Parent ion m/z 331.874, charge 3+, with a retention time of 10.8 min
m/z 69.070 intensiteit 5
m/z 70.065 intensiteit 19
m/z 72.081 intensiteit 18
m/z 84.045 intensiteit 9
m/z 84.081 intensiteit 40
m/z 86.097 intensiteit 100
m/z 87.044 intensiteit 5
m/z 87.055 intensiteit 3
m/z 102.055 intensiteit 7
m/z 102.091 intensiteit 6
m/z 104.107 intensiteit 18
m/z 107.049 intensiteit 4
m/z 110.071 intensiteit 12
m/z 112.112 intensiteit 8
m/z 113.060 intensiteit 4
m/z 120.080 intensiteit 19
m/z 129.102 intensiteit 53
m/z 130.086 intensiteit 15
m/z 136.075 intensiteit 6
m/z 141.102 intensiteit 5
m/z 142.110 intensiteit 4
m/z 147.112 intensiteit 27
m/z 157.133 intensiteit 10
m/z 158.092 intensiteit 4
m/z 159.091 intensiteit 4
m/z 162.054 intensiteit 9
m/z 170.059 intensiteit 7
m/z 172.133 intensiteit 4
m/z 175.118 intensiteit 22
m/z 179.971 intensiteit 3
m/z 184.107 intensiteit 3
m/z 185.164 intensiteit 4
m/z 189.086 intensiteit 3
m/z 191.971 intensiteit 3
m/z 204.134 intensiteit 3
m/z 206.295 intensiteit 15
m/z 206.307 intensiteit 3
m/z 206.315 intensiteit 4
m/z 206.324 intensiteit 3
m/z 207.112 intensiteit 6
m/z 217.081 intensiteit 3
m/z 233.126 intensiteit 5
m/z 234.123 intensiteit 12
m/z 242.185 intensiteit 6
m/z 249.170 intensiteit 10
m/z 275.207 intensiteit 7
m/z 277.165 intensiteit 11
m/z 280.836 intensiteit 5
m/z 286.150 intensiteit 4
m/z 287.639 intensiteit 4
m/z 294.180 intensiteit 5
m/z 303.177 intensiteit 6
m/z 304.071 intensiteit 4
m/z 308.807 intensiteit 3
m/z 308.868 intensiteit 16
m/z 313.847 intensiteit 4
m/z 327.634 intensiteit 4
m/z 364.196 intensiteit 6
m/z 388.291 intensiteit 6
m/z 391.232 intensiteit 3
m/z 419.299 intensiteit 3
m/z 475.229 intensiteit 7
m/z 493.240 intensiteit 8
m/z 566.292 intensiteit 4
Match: (+26)-IHSEILKK
Probability correct: 85%
Modified residues: an acetaldehyde adduct on the N-terminus
Calculated mass: 992.6019 Da
Bonds covered: 6 of 7
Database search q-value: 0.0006
Observed mass: 992.600 Da
Residues whose order the peaks leave open: I1-H2
Fragment assignments:
  84.05 imm. E-H2O
  84.08 imm. K-NH3
  86.10 imm. L/I
  102.06 imm. E
  110.07 imm. H
  112.11 a1
  129.10 y1-H2O
  130.09 y1-NH3
  147.11 y1
  249.17 a2
  275.21 y2
  277.17 b2
  364.20 b3
  388.29 y3
  475.23 b4-H2O
  493.24 b4

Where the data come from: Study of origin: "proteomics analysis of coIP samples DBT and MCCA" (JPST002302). Species sampled: Mus musculus. Sample conditions: treatment: anti-MCCA antibody pull-down. Enzyme: trypsin. Fragmentation: HCD; instrument: Q Exactive.